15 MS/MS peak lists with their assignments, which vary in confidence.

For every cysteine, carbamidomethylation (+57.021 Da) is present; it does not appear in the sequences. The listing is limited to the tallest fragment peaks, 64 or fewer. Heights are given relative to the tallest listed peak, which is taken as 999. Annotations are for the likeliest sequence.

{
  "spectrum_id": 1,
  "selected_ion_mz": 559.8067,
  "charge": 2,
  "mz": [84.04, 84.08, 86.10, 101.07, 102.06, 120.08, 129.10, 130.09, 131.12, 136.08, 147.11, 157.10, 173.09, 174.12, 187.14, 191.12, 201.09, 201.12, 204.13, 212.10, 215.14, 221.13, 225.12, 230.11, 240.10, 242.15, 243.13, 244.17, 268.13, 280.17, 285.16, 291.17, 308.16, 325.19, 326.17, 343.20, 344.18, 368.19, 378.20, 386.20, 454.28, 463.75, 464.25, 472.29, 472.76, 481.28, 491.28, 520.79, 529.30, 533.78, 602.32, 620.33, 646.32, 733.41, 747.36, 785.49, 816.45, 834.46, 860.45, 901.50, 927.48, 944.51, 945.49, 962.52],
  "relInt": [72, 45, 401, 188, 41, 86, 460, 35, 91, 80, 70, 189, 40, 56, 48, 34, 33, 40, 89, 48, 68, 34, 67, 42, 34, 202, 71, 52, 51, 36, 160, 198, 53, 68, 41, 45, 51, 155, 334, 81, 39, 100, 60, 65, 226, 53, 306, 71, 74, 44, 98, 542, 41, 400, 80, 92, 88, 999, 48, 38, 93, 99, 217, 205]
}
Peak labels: 147.11: y1, 204.13: y2, 291.17: y3, 378.20: y4, 491.28: y5, 620.33: y6, 733.41: y7, 834.46: y8, 962.52: y9, 129.10: y1-H2O, 130.09: y1-NH3, 602.32: y6-H2O, 816.45: y8-H2O, 944.51: y9-H2O, 945.49: y9-NH3, 472.76: y9-H2O++, 187.14: internal TL-CO, 201.12: internal LS, 212.10: internal QT-H2O, 215.14: internal TL, 225.12: internal LE-H2O, 230.11: internal QT, 243.13: internal LE, 325.19: internal QTL-H2O, 326.17: internal TLE-H2O, 343.20: internal QTL, 344.18: internal TLE, 84.04: imm. E-H2O, 84.08: imm. K-NH3, 86.10: imm. L/I, 101.07: imm. Q, 102.06: imm. E
Peptide call: [+42.0106]-LQTLELSSGK selected as M+1
ID confidence: 80%
Could also be: [+42.0106]-LQ[+0.9840]TLELSSGK (5%)

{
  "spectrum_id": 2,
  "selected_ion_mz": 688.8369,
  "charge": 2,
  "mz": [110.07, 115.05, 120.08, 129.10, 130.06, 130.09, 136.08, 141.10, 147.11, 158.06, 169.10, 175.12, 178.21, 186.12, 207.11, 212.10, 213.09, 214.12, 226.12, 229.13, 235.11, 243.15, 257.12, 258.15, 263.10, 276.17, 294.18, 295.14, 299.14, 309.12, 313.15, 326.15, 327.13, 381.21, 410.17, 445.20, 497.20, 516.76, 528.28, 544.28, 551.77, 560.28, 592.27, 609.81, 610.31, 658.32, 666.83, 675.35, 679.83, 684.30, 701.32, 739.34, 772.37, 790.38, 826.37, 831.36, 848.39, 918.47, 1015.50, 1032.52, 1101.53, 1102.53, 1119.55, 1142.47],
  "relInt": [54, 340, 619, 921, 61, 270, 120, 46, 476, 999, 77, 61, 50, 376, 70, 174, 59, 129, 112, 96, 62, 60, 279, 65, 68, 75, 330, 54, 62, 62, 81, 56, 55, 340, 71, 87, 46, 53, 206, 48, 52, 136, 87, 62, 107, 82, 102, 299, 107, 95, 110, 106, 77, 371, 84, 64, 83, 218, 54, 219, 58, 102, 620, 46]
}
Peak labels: no ion series assigned
Peptide call: unknown

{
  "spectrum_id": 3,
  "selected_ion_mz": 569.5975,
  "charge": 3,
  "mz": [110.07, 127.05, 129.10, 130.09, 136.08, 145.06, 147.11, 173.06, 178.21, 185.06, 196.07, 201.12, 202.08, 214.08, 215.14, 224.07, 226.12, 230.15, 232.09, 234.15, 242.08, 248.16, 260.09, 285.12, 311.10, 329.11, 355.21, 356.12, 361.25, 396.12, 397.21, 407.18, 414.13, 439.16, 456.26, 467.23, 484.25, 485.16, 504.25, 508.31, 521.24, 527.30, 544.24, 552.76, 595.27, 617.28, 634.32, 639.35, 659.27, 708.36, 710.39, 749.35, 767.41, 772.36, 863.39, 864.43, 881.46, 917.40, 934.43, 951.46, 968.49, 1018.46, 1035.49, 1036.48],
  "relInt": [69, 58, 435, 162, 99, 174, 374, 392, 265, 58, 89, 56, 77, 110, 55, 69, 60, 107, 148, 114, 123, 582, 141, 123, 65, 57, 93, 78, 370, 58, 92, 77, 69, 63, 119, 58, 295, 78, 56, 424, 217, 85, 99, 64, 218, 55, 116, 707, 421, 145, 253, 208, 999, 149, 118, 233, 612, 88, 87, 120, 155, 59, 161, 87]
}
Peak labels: 147.11: y1, 234.15: y2, 397.21: y3, 544.24: y4, 659.27: y5, 772.36: y6, 521.24: b4, 634.32: b5, 749.35: b6, 863.39: b7, 934.43: b8, 129.10: y1-H2O, 130.09: y1-NH3, 595.27: y5-CH4SO, 708.36: y6-CH4SO, 226.12: b2-NH3, 917.40: b8-NH3, 136.08: imm. Y
Peptide call: KNYDLDNALDM[+15.9949]YSK selected as M+1
ID confidence: 99%
Could also be: nothing close
Monoisotopic mass: 1704.7665 Da

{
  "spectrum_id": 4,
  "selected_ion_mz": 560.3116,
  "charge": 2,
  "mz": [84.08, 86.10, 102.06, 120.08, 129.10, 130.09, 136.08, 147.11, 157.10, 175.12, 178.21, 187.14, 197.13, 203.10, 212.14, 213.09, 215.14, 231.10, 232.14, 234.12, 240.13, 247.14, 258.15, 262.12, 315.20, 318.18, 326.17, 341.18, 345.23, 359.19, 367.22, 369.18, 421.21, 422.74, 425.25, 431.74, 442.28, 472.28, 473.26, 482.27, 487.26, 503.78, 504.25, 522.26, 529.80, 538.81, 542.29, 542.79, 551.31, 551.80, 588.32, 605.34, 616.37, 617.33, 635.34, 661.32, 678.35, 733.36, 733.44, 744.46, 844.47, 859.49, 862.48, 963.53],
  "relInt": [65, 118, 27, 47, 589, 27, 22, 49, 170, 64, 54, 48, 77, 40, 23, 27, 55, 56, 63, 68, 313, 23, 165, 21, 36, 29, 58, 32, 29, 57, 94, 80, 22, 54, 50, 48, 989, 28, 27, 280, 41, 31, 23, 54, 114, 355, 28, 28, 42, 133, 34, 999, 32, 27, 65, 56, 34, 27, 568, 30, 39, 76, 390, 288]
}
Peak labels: 175.12: y1, 232.14: y2, 345.23: y3, 442.28: y4, 605.34: y5, 733.44: y6, 367.22: y6++, 862.48: y7, 431.74: y7++, 963.53: y8, 482.27: y8++, 425.25: y4-NH3, 588.32: y5-NH3, 844.47: y7-H2O, 422.74: y7-H2O++, 473.26: y8-H2O++, 203.10: internal TE-CO, 213.09: internal TE-H2O, 231.10: internal TE, 240.13: internal EK-H2O, 258.15: internal EK, 341.18: internal TEK-H2O, 359.19: internal TEK, 421.21: internal EKY, 522.26: internal TEKY, 84.08: imm. K-NH3, 86.10: imm. L/I, 102.06: imm. E, 136.08: imm. Y
Peptide call: [+42.0106]-LTEKYPIGR selected as M+1
ID confidence: 90%
Could also be: nothing close
Monoisotopic mass: 1117.6132 Da

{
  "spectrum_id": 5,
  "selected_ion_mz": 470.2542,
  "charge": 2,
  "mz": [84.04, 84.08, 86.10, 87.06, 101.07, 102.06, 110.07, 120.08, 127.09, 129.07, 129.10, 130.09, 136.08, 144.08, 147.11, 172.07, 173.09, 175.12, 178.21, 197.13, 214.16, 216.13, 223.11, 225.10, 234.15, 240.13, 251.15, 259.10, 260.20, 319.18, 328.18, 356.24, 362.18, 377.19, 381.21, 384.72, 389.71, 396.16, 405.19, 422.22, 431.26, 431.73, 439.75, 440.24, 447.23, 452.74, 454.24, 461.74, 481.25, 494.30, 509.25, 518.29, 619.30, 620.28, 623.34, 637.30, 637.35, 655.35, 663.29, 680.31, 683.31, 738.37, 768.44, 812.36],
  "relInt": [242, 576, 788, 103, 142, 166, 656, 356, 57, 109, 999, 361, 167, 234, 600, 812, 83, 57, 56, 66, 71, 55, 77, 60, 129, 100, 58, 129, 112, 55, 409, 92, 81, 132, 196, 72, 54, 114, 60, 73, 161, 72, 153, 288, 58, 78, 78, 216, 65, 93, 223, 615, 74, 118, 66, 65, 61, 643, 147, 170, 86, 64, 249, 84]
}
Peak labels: 147.11: y1, 260.20: y2, 431.26: y4, 216.13: y4++, 518.29: y5, 655.35: y6, 328.18: y6++, 768.44: y7, 384.72: y7++, 129.10: y1-H2O, 130.09: y1-NH3, 637.35: y6-H2O, 319.18: y6-H2O++, 144.08: internal GN-CO, 172.07: internal GN, 225.10: internal HS, 251.15: internal IH, 259.10: internal SGN, 396.16: internal HSGN, 84.08: imm. K-NH3, 86.10: imm. L/I, 87.06: imm. N, 110.07: imm. H
Peptide call: [+42.0106]-Q[+0.9840]IHSGNIK
ID confidence: 75%
Could also be: [+42.0106]-QIHSGNIK selected as M+1 (15%)

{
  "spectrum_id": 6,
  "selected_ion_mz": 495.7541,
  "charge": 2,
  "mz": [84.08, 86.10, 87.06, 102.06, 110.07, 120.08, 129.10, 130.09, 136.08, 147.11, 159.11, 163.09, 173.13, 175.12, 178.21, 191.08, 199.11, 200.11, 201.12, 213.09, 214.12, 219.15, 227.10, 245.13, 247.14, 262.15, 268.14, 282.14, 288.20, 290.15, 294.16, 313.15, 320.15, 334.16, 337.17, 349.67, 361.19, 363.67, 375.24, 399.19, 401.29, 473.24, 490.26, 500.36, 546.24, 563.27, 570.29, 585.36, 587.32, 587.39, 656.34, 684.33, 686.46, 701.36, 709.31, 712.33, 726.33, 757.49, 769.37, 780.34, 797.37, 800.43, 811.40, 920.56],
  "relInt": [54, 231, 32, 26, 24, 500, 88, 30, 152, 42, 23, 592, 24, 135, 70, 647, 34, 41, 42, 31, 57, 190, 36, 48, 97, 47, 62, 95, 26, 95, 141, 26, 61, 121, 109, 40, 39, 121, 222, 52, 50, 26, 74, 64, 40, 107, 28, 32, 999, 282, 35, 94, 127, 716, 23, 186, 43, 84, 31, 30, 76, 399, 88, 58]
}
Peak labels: 175.12: y1, 262.15: y2, 375.24: y3, 490.26: y4, 587.32: y5, 294.16: y5++, 701.36: y6, 800.43: y7, 473.24: y4-NH3, 570.29: y5-NH3, 684.33: y6-NH3, 173.13: internal IS-CO, 201.12: internal IS, 213.09: internal PD, 214.12: internal VN, 86.10: imm. L/I, 87.06: imm. N, 120.08: imm. F
Peptide call: [+42.0106]-FVNPDISR selected as M+1
ID confidence: 90%
Could also be: nothing close
Monoisotopic mass: 988.4978 Da

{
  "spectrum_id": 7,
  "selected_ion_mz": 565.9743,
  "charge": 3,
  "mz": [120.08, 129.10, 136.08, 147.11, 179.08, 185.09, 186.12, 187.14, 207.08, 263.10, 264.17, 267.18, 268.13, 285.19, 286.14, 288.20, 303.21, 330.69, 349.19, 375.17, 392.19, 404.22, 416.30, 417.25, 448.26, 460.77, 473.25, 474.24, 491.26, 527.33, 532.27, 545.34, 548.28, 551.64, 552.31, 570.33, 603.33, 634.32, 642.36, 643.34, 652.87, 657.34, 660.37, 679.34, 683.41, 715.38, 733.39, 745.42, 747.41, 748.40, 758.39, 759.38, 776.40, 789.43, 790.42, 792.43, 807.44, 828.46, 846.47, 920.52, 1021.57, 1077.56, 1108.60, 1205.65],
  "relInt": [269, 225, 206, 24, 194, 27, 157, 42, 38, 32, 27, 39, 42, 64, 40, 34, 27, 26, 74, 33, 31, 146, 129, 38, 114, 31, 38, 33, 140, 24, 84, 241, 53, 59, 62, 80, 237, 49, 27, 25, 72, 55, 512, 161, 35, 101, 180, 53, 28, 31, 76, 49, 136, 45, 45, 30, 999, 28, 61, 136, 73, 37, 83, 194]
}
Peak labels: 147.11: y1, 303.21: y2, 416.30: y3, 545.34: y4, 660.37: y5, 330.69: y5++, 807.44: y6, 404.22: y6++, 920.52: y7, 460.77: y7++, 1021.57: y8, 1108.60: y9, 1205.65: y10, 603.33: y10++, 652.87: y11++, 745.42: y13++, 263.10: b2, 129.10: y1-H2O, 527.33: y4-H2O, 264.17: y4-H2O++, 642.36: y5-H2O, 643.34: y5-NH3, 789.43: y6-H2O, 790.42: y6-NH3, 185.09: internal PS, 186.12: internal GK, 268.13: internal PST-H2O, 285.19: internal GKV, 286.14: internal PST, 120.08: imm. F, 136.08: imm. Y
Peptide call: [+42.0106]-YGKVPSTIFDELRK selected as M+1
ID confidence: 99%
Could also be: nothing close
Monoisotopic mass: 1693.9039 Da

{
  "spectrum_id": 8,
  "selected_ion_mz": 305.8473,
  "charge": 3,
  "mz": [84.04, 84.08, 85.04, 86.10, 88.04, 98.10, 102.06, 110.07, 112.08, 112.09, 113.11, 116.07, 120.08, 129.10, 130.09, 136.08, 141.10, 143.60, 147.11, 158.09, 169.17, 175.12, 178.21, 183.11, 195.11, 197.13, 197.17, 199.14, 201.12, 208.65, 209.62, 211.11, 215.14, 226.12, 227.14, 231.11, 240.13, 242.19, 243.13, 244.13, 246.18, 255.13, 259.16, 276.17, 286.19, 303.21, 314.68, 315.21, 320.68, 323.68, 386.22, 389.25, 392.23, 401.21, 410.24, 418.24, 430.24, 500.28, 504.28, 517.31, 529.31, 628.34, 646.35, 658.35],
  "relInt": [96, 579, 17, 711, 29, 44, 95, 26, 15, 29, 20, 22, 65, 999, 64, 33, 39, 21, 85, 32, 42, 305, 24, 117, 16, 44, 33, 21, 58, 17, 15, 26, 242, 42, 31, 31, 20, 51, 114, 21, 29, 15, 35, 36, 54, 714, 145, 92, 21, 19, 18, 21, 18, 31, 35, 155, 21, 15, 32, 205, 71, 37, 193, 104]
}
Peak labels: 175.12: y1, 303.21: y2, 418.24: y3, 209.62: y3++, 517.31: y4, 259.16: y4++, 158.09: y1-NH3, 286.19: y2-NH3, 143.60: y2-NH3++, 401.21: y3-NH3, 500.28: y4-NH3, 243.13: a2, 84.08: imm. K-NH3, 86.10: imm. L/I, 88.04: imm. D, 112.09: imm. R-NH3
Peptide call: [+42.0106]-DIKVN[+0.9840]KR
ID confidence: 99%
Could also be: nothing close
Monoisotopic mass: 914.5185 Da
Error: +1.7 ppm

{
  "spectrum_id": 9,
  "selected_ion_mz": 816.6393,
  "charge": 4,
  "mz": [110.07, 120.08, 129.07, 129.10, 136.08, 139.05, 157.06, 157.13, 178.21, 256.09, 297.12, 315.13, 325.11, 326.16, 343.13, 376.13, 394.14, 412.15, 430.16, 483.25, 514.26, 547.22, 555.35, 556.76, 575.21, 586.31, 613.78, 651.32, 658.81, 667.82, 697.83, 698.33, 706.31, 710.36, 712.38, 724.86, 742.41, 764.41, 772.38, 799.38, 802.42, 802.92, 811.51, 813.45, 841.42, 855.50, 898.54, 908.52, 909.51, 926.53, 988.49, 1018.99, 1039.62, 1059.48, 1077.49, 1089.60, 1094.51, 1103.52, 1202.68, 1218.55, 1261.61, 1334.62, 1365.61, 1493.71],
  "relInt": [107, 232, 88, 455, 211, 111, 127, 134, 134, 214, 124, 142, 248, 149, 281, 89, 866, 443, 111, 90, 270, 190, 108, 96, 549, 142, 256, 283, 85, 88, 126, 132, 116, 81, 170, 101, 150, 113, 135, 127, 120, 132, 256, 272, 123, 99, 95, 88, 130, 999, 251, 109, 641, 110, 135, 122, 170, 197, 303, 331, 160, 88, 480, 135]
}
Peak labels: 712.38: y5, 841.42: y6, 988.49: y7, 1103.52: y8, 1218.55: y9, 1365.61: y10, 1018.99: y16++, 514.26: b4, 651.32: b5, 326.16: b5++, 764.41: b6, 483.25: b8++, 556.76: b9++, 613.78: b10++, 697.83: b12++, 1493.71: b13, 1094.51: b9-H2O, 376.13: internal NM[+15.9949]N, 110.07: imm. H, 120.08: imm. F, 136.08: imm. Y, 698.33: b12++ isotope
Peptide call: RLEDHLSNM[+15.9949]NPAVEFKFDDFEYNFIR selected as M+1
ID confidence: 99%
Could also be: nothing close
Monoisotopic mass: 3261.5189 Da

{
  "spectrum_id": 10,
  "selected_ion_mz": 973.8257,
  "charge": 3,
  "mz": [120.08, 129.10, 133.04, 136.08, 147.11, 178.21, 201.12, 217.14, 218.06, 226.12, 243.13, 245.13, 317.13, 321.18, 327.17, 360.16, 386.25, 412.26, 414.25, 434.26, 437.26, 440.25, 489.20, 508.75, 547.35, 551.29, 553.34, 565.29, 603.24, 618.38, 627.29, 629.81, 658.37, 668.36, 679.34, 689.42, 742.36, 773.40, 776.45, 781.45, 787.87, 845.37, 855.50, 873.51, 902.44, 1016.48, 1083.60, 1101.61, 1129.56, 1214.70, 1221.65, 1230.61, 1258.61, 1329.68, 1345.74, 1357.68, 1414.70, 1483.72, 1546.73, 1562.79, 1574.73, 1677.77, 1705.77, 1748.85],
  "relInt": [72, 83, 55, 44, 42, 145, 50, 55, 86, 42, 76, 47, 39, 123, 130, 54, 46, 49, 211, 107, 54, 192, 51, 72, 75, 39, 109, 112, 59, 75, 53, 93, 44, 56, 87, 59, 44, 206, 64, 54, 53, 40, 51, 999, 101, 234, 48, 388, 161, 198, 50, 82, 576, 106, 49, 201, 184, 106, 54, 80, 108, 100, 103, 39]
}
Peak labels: 147.11: y1, 321.18: y3, 434.26: y4, 547.35: y5, 618.38: y6, 689.42: y7, 776.45: y8, 873.51: y9, 437.26: y9++, 1101.61: y11, 1214.70: y12, 1345.74: y13, 1562.79: y15, 414.25: b4, 658.37: b6, 773.40: b7, 902.44: b8, 1016.48: b9, 508.75: b9++, 1129.56: b10, 565.29: b10++, 1258.61: b11, 629.81: b11++, 1357.68: b12, 679.34: b12++, 1414.70: b13, 1574.73: b14, 787.87: b14++, 1705.77: b15, 129.10: y1-H2O, 855.50: y9-H2O, 1083.60: y11-H2O, 386.25: a4, 1230.61: a11, 1329.68: a12, 1546.73: a14, 1677.77: a15, 201.12: internal IS, 217.14: internal PF-CO, 218.06: internal GC, 243.13: internal LE, 245.13: internal PF, 317.13: internal VGC, 327.17: internal PSAA, 360.16: internal PFD, 440.25: internal PSAAL, 489.20: internal PFDE, 553.34: internal PSAALI, 603.24: internal PFDEN, 120.08: imm. F, 133.04: imm. C(cam)
Peptide call: SRGLPFDENLEVGCMIEVPSAALISSK
ID confidence: 99%
Could also be: nothing close
Monoisotopic mass: 2918.4518 Da
Error: +1.2 ppm

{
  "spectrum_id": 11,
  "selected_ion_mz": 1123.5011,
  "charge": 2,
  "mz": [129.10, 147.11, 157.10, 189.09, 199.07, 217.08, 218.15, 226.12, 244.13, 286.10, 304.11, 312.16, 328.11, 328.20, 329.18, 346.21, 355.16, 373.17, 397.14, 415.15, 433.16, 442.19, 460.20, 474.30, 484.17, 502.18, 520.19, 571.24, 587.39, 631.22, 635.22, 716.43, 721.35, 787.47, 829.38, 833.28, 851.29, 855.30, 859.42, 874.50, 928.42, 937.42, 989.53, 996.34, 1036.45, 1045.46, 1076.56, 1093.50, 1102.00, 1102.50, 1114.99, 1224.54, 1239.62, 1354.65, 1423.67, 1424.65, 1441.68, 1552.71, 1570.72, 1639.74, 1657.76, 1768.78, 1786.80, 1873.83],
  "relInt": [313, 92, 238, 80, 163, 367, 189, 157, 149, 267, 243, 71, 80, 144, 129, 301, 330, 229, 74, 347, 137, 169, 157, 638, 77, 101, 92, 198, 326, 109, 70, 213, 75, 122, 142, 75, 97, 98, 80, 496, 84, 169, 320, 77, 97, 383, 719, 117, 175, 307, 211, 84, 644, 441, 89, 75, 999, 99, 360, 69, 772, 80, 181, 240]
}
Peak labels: 147.11: y1, 218.15: y2, 346.21: y3, 474.30: y4, 587.39: y5, 716.43: y6, 787.47: y7, 874.50: y8, 989.53: y9, 1076.56: y10, 1239.62: y11, 1354.65: y12, 1441.68: y13, 721.35: y13++, 1570.72: y14, 1657.76: y15, 829.38: y15++, 1786.80: y16, 1873.83: y17, 937.42: y17++, 1045.46: y19++, 129.10: y1-H2O, 328.20: y3-H2O, 329.18: y3-NH3, 1423.67: y13-H2O, 1424.65: y13-NH3, 1552.71: y14-H2O, 1639.74: y15-H2O, 1768.78: y16-H2O, 928.42: y17-H2O++, 1036.45: y19-H2O++, 189.09: internal SE-CO, 199.07: internal SE-H2O, 217.08: internal SE, 286.10: internal SES-H2O, 304.11: internal SES, 433.16: internal SESE
Peptide call: [+42.0106]-ISESESESDYSDSAEIKQAK selected as M+1
ID confidence: 99%
Could also be: nothing close
Monoisotopic mass: 2243.9917 Da

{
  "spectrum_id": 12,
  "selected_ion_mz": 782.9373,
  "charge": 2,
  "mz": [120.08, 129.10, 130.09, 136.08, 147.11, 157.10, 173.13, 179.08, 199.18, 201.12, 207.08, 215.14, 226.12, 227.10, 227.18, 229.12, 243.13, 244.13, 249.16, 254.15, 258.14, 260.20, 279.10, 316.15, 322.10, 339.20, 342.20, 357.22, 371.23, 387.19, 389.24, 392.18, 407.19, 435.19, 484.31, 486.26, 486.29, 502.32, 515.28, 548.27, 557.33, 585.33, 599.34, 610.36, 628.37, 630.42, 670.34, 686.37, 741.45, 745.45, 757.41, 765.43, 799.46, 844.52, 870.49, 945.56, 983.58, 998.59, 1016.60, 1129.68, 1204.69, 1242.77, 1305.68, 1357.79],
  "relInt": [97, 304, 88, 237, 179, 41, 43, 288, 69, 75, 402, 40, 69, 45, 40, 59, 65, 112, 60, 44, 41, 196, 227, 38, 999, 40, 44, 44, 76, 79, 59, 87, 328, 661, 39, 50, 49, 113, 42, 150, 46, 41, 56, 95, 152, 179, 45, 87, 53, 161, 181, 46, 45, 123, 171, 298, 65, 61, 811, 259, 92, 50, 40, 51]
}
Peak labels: 147.11: y1, 260.20: y2, 389.24: y3, 502.32: y4, 630.42: y5, 745.45: y6, 844.52: y7, 945.56: y8, 1016.60: y9, 1129.68: y10, 1242.77: y11, 1357.79: y12, 129.10: y1-H2O, 130.09: y1-NH3, 371.23: y3-H2O, 484.31: y4-H2O, 998.59: y9-H2O, 316.15: internal TVD, 342.20: internal DLI, 357.22: internal DKL, 387.19: internal ATVD, 486.26: internal DKLE, 136.08: imm. Y
Peptide call: [+42.0106]-YDLIATVDKLELK selected as M+2
ID confidence: 99%
Could also be: nothing close
Monoisotopic mass: 1561.8603 Da

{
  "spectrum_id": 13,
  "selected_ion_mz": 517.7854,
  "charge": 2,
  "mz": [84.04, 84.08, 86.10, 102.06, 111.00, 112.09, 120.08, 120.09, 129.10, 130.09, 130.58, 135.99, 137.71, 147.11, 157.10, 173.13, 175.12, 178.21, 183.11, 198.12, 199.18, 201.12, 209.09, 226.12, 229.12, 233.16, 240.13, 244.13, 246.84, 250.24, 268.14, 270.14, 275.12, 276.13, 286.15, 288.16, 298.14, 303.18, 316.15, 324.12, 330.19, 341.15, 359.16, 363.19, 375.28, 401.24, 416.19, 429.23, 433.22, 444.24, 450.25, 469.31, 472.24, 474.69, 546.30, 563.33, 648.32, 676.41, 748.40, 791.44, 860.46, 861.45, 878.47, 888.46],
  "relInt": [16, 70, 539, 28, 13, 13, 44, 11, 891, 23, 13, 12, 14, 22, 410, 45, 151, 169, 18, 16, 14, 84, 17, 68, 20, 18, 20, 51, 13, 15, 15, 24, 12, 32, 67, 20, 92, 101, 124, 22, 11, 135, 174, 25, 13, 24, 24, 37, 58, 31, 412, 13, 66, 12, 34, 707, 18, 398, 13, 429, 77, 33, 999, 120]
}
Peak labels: 175.12: y1, 303.18: y2, 450.25: y3, 563.33: y4, 676.41: y5, 791.44: y6, 878.47: y7, 286.15: y2-NH3, 433.22: y3-NH3, 546.30: y4-NH3, 860.46: y7-H2O, 861.45: y7-NH3, 201.12: internal DI-CO, 229.12: internal DI, 276.13: internal FQ, 298.14: internal SDI-H2O, 316.15: internal SDI, 429.23: internal SDIL, 84.04: imm. Q-NH3, 86.10: imm. L/I, 112.09: imm. R-NH3, 120.08: imm. F
Peptide call: [+42.0106]-LSDILFQR selected as M+1
ID confidence: 90%
Could also be: nothing close
Monoisotopic mass: 1032.5604 Da

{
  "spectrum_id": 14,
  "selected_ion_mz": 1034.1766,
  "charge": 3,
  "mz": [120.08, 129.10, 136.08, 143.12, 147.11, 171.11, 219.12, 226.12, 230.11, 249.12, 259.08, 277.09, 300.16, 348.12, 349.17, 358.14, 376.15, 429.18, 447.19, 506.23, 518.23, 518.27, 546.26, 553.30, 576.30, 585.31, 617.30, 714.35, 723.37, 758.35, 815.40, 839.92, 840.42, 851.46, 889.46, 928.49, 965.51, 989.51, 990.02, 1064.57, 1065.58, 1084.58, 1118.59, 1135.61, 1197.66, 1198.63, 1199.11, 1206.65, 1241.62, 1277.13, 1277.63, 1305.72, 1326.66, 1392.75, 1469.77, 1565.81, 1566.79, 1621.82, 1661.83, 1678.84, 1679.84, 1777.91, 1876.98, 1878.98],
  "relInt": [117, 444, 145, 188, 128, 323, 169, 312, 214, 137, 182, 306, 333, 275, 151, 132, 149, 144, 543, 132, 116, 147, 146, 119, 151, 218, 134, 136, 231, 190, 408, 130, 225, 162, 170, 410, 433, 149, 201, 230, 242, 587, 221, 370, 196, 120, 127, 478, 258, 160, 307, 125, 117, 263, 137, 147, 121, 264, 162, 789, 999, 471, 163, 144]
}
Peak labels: 147.11: y1, 349.17: y3, 576.30: y5, 723.37: y6, 851.46: y7, 965.51: y8, 1064.57: y9, 1135.61: y10, 1206.65: y11, 1305.72: y12, 1392.75: y13, 1621.82: y16, 1678.84: y17, 839.92: y17++, 1777.91: y18, 889.46: y18++, 1876.98: y19, 989.51: y20++, 1241.62: y25++, 1277.13: y26++, 1326.66: y27++, 171.11: b2, 300.16: b3, 447.19: b4, 546.26: b5, 617.30: b6, 129.10: y1-H2O, 1118.59: y10-NH3, 429.18: b4-H2O, 553.30: b6-CH4SO, 143.12: a2, 518.27: a5, 259.08: internal EM[+15.9949]-H2O, 277.09: internal EM[+15.9949], 348.12: internal AEM[+15.9949], 358.14: internal EM[+15.9949]V-H2O, 376.15: internal EM[+15.9949]V, 120.08: imm. F, 840.42: y17++ isotope, 990.02: y20++ isotope, 1065.58: y9 isotope, 1277.63: y26++ isotope, 1679.84: y17 isotope
Peptide call: VAEM[+15.9949]VASCSGLTVVGGGDSVAAVNKFNLSDK selected as M+2
ID confidence: 99%
Could also be: nothing close
Monoisotopic mass: 3097.5060 Da

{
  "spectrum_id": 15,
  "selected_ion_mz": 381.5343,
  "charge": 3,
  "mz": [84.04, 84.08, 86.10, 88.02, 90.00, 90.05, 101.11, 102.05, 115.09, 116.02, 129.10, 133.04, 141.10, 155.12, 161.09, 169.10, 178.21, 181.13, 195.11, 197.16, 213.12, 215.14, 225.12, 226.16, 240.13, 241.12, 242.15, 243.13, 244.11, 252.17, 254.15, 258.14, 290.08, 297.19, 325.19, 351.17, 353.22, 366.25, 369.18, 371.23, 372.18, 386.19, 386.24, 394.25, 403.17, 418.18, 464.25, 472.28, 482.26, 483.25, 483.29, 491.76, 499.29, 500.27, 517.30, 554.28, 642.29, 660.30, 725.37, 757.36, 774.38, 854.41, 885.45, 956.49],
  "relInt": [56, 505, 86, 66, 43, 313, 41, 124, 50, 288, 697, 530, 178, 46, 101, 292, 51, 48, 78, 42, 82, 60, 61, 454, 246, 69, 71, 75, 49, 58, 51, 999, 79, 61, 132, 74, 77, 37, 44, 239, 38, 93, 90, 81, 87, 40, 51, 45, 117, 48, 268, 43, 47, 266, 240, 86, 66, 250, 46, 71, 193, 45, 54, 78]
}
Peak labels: no ion series assigned
Peptide call: no reliable match

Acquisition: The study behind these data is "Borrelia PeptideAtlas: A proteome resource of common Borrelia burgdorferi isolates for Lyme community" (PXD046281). Derived from Borreliella burgdorferi. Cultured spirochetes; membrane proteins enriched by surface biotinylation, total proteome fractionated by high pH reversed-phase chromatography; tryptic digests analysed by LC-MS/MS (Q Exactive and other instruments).